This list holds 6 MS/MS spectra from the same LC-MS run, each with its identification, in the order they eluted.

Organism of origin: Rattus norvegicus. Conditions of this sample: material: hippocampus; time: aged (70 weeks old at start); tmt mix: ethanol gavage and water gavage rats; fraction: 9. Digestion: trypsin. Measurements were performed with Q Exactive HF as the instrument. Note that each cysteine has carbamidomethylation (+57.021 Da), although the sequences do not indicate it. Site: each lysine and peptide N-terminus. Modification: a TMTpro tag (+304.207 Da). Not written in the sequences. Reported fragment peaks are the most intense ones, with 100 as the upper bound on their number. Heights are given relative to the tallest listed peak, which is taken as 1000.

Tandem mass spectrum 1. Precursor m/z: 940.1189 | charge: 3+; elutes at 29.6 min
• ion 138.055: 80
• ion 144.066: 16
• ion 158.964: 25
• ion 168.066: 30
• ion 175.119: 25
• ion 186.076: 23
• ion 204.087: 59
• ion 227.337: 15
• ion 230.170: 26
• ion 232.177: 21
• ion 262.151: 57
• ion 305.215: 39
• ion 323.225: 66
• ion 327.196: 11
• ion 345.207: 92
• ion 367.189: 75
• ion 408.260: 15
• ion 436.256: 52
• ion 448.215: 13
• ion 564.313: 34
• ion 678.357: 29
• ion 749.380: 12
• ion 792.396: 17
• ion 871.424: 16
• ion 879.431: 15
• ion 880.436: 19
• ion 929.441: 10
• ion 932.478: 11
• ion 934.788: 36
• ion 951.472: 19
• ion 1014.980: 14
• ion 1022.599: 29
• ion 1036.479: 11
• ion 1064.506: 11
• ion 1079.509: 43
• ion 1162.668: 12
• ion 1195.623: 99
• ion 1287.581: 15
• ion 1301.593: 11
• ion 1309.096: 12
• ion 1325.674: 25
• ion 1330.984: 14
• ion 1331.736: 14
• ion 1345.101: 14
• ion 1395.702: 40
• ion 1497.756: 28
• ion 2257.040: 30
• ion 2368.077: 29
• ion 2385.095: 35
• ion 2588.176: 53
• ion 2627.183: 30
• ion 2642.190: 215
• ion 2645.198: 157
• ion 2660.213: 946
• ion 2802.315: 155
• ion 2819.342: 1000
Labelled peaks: 175.119 = y(1) | 262.151 = y(2) | 305.215 = tag ion | 408.260 = a(1) | 436.256 = b(1) | 448.215 = y(4) | 564.313 = b(2) | 678.357 = b(3) | 792.396 = b(4) | 879.431 = b(5) | 1079.509 = b(7) | 1195.623 = y(8) | 1395.702 = y(10) | 2627.183 = b(19)-NH3
First choice: MQNNSAENETAEGEEKGESR (0.90)

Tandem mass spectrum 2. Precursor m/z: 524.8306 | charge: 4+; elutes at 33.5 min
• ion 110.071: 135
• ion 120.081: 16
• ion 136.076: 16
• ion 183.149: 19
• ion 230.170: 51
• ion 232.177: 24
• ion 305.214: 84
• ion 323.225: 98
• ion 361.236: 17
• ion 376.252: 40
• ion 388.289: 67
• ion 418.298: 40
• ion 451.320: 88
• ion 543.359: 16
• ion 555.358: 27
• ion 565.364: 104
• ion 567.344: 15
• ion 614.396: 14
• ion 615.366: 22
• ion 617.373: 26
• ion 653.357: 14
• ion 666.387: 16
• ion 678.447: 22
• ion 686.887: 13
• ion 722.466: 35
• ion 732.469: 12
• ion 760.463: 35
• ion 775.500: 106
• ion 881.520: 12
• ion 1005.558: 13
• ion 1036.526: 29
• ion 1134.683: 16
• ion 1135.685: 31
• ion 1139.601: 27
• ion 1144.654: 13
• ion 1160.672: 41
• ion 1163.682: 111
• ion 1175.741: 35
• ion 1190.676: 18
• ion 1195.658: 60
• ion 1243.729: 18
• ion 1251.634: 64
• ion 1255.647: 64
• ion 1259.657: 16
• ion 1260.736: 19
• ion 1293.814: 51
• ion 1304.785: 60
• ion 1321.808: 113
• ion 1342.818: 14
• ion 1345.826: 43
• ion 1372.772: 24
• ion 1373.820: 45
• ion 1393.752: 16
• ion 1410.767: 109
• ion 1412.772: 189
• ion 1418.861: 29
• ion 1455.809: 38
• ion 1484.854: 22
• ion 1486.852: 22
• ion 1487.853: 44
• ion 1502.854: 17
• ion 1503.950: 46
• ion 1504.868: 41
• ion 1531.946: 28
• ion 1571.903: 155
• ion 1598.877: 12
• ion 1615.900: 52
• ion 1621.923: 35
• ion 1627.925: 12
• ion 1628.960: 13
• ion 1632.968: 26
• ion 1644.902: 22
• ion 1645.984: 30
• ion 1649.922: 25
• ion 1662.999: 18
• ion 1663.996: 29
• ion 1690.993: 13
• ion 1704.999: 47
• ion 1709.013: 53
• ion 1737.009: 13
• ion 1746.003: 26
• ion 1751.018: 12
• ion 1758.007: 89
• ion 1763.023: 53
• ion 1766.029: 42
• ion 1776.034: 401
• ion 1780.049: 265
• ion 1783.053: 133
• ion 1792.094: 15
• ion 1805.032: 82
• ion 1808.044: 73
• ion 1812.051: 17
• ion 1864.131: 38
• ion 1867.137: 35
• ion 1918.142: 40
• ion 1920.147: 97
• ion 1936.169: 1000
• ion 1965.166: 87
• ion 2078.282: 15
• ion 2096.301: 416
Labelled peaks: 305.214 = tag ion | 451.320 = y(1) | 543.359 = b(2)-NH3 | 565.364 = y(2) | 614.396 = b(3)-NH3 | 678.447 = y(3) | 732.469 = a(4) | 760.463 = b(4) | 775.500 = y(4) | 1175.741 = b(5)-NH3 | 1293.814 = a(6) | 1304.785 = b(6)-NH3 | 1321.808 = b(6) | 1418.861 = b(7) | 1503.950 = a(8) | 1531.946 = b(8) | 1628.960 = b(9)-NH3 | 1645.984 = b(9) | 2096.301 = prec
First choice: RVAEKEPINK (0.90)

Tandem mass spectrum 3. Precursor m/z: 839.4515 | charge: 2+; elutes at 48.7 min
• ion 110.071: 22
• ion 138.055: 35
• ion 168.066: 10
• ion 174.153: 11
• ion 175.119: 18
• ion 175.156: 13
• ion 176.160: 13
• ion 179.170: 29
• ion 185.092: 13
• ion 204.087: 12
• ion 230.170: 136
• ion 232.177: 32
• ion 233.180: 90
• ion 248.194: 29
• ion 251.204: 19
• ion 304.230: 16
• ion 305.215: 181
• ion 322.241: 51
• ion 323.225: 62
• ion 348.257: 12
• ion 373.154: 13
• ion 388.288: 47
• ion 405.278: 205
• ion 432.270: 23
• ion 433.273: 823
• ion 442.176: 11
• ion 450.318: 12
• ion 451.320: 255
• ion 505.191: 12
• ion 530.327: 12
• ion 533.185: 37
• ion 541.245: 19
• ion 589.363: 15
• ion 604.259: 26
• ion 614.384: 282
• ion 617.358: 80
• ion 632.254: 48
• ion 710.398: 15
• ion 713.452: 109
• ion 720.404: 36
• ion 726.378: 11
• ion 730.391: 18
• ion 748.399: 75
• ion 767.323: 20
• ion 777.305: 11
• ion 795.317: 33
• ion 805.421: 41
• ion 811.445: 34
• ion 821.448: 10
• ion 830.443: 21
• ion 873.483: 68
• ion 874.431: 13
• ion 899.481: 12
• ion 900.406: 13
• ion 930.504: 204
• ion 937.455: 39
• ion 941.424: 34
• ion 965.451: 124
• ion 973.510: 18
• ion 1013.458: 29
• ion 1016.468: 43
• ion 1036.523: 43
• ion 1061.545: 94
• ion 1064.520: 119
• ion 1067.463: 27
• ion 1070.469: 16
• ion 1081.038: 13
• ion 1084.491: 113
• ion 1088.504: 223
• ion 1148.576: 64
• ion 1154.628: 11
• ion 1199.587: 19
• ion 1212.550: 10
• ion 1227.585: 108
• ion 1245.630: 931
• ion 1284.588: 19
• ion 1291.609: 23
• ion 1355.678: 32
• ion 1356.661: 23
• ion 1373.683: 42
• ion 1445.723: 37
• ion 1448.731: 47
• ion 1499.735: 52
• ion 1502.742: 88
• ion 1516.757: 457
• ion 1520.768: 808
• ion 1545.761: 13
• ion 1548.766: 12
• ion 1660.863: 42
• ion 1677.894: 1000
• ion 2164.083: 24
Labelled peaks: 185.092 = int(PS) | 305.215 = tag ion | 373.154 = int(PSMG) | 405.278 = a(1) | 433.273 = b(1) | 451.320 = y(1) | 530.327 = b(2) | 533.185 = int(PSMGC) | 589.363 = a(3) | 614.384 = y(2) | 617.358 = b(3) | 632.254 = int(PSMGCV) | 713.452 = y(3) | 720.404 = a(4) | 730.391 = b(4)-H2O | 748.399 = b(4) | 805.421 = b(5) | 830.443 = prec-H2O++ | 873.483 = y(4) | 930.504 = y(5) | 937.455 = a(6) | 965.451 = b(6) | 1036.523 = a(7) | 1061.545 = y(6) | 1064.520 = b(7) | 1148.576 = y(7) | 1199.587 = a(8) | 1227.585 = b(8) | 1245.630 = y(8) | 1677.894 = prec
First choice: QPSMGCVYK (0.99)

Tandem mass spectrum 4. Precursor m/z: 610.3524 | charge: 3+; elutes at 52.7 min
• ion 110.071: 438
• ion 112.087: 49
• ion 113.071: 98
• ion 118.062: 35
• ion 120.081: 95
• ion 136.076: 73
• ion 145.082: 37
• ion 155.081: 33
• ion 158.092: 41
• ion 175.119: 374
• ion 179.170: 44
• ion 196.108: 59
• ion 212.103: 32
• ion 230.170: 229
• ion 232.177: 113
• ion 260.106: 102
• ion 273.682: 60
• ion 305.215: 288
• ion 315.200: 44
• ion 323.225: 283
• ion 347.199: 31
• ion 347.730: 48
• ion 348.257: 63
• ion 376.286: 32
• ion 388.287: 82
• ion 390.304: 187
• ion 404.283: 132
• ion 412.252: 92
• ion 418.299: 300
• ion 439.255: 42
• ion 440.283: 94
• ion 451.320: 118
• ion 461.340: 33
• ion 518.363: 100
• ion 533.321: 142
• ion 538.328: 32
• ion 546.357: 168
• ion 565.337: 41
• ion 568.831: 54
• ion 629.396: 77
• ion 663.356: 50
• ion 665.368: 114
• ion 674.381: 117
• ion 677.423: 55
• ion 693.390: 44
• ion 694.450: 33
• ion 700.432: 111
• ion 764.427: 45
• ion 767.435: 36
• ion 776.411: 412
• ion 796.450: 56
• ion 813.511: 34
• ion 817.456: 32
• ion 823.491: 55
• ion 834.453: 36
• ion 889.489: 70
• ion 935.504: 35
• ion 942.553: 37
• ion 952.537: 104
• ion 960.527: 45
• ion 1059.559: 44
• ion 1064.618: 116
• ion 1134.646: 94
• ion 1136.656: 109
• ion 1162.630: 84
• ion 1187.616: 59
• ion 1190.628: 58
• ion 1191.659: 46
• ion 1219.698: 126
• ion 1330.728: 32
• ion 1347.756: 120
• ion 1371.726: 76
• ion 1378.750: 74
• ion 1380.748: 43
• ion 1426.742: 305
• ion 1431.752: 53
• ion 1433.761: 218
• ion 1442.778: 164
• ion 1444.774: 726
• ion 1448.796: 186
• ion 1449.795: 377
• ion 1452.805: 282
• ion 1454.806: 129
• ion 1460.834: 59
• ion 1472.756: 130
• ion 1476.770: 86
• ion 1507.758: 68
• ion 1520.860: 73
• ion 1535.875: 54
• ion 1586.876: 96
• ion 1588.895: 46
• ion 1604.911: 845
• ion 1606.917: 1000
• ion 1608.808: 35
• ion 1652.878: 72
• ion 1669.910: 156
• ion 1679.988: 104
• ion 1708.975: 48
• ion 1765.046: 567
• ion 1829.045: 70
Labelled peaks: 112.087 = immonium R-NH3 | 158.092 = y(1)-NH3 | 175.119 = y(1) | 305.215 = tag ion | 347.730 = y(3)++ | 390.304 = a(1) | 412.252 = y(4)++ | 418.299 = b(1) | 518.363 = a(2) | 533.321 = y(6)++ | 546.357 = b(2) | 568.831 = y(7)++ | 629.396 = b(3)-CH4SO | 677.423 = y(3)-NH3 | 693.390 = b(3) | 694.450 = y(3) | 700.432 = b(4)-CH4SO | 764.427 = b(4) | 813.511 = b(5)-CH4SO | 823.491 = y(4) | 935.504 = y(5)-NH3 | 942.553 = b(6)-CH4SO | 952.537 = y(5) | 1136.656 = y(7) | 1219.698 = y(8)-CH4SO | 1347.756 = y(9)-CH4SO | 1829.045 = prec
First choice: LQM[Oxidation]AIEESKR (0.99)

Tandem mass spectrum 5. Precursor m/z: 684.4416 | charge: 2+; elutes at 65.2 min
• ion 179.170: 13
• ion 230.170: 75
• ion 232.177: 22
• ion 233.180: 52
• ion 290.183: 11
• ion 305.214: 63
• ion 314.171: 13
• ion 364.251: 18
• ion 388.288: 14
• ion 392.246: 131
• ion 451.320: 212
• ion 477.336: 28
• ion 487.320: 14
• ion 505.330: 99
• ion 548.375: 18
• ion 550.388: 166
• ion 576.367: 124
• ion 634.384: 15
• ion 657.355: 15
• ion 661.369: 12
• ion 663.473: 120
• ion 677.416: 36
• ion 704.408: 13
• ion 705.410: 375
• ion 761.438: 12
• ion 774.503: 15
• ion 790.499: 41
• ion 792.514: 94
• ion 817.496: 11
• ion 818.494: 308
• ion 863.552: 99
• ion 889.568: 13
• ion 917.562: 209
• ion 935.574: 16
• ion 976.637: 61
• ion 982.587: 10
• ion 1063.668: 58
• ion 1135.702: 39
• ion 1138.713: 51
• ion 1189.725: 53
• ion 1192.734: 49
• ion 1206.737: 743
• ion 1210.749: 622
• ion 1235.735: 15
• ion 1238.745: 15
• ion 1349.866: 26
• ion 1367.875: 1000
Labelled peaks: 305.214 = tag ion | 314.171 = int(LAE) | 364.251 = a(1) | 392.246 = b(1) | 451.320 = y(1) | 477.336 = a(2) | 487.320 = b(2)-H2O | 505.330 = b(2) | 548.375 = a(3) | 550.388 = y(2) | 576.367 = b(3) | 663.473 = y(3) | 677.416 = a(4) | 705.410 = b(4) | 774.503 = y(4)-H2O | 790.499 = a(5) | 792.514 = y(4) | 818.494 = b(5) | 863.552 = y(5) | 889.568 = a(6) | 917.562 = b(6) | 976.637 = y(6) | 1367.875 = prec
First choice: SLAEIVK (0.99)

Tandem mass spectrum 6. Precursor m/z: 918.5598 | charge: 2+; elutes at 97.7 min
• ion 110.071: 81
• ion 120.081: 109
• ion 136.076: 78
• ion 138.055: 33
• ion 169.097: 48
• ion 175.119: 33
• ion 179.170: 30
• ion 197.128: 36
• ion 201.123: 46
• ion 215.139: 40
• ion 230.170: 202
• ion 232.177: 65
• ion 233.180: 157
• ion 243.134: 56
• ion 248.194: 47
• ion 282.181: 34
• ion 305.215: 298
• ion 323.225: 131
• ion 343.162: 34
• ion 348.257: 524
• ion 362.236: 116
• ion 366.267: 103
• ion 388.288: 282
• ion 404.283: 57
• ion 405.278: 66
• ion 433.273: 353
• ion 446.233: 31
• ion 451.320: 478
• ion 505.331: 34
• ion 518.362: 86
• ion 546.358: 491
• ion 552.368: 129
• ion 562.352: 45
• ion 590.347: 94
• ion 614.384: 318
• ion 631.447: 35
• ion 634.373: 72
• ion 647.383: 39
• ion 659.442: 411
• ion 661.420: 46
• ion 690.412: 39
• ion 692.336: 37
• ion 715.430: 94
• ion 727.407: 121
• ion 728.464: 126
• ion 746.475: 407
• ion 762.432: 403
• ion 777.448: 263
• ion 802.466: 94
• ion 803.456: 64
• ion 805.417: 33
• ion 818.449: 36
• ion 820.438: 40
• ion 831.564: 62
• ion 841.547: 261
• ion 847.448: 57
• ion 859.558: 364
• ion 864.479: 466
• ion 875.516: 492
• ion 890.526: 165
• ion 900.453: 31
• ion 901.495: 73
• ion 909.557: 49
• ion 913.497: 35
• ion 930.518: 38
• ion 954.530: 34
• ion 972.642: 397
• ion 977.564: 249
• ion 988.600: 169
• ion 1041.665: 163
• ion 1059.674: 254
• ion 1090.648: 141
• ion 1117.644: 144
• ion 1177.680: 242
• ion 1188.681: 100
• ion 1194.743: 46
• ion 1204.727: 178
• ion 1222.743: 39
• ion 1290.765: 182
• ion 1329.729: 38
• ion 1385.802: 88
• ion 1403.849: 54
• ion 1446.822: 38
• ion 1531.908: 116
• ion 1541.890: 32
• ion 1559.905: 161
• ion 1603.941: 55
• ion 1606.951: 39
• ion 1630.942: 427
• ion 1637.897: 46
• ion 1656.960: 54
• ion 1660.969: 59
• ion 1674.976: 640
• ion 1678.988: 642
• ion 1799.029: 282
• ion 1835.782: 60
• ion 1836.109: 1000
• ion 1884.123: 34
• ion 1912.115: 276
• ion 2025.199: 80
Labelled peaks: 136.076 = immonium Y | 201.123 = int(LS) | 305.215 = tag ion | 362.236 = b(1) | 405.278 = a(2) | 433.273 = b(2) | 451.320 = y(1) | 518.362 = a(3) | 546.358 = b(3) | 614.384 = y(2) | 631.447 = a(4) | 659.442 = b(4) | 728.464 = b(5)-H2O | 746.475 = b(5) | 777.448 = y(3) | 831.564 = a(6) | 841.547 = b(6)-H2O | 847.448 = y(4)-NH3 | 859.558 = b(6) | 864.479 = y(4) | 909.557 = prec-H2O++ | 972.642 = b(7) | 977.564 = y(5) | 1041.665 = b(8)-H2O | 1059.674 = b(8) | 1090.648 = y(6) | 1177.680 = y(7) | 1194.743 = a(9) | 1204.727 = b(9)-H2O | 1222.743 = b(9) | 1290.765 = y(8) | 1385.802 = b(10) | 1403.849 = y(9) | 1836.109 = prec
First choice: GAILSLLSYYK (0.99)